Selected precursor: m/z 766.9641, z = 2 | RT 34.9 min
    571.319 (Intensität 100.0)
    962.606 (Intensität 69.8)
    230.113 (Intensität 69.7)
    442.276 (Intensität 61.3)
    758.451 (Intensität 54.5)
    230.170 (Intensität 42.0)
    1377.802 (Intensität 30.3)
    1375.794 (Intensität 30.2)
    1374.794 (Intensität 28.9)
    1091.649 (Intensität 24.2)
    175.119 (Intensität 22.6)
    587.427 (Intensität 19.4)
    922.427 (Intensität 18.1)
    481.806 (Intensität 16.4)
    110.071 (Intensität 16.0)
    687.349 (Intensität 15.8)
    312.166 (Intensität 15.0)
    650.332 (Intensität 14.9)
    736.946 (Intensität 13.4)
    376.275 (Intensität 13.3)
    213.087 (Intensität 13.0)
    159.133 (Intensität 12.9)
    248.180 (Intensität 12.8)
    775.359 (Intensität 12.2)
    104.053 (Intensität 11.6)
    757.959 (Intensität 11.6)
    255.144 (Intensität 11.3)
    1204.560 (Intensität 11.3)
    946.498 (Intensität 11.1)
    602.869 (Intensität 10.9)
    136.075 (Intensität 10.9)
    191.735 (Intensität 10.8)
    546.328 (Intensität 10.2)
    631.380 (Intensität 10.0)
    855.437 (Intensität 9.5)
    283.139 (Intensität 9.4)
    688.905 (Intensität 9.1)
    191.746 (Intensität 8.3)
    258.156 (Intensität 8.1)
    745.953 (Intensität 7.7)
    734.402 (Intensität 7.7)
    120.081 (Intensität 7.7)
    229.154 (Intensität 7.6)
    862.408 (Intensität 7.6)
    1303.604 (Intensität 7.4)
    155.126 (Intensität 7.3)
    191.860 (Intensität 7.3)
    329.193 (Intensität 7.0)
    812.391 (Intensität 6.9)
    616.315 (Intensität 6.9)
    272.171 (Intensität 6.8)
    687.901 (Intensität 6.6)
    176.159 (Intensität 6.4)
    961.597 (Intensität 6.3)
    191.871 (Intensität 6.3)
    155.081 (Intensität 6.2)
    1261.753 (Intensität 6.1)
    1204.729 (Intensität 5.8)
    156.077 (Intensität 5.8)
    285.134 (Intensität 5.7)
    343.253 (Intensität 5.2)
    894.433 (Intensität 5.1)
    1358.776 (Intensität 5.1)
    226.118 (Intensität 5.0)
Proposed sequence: (tmt)-K(tmt)LFDEIGPR
Estimated confidence: 0.99
Modifications: a TMT 6/10/11-plex tag on the N-terminus and a TMT 6/10/11-plex tag on K1; Formula: C65[13C]8H119N15[15N]2O18; Theoretical neutral mass: 1531.9128 Da; Error: +0.5 ppm; Backbone bonds with an ion: 6 of 8; Taxon: Oceanidesulfovibrio marinus; Observed mass: 1531.914 Da
Ions assigned: imm(F) at 120.08, int GP at 155.08, y1 at 175.12, whole tag at 230.17, y2-NH3 at 255.14, y2 at 272.17, y3-NH3 at 312.17, y3 at 329.19, y4 at 442.28, b4++ at 481.81, b5++ at 546.33, y5 at 571.32, b1 at 587.43, b6++ at 602.87, b7++ at 631.38, precursor-H2O++ at 757.96, precursor-NH3++ at 758.45, y8 at 946.50, b4 at 962.61, b5 at 1091.65, b6 at 1204.73, b7 at 1261.75

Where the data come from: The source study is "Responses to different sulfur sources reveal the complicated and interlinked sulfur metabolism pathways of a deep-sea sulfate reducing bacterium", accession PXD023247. Origin (species): Oceanidesulfovibrio marinus. Sample details: run type: fraction series; strain: CS1; material: cells. The digestion used trypsin. Precursors were fragmented using HCD; instrument: Q Exactive Plus.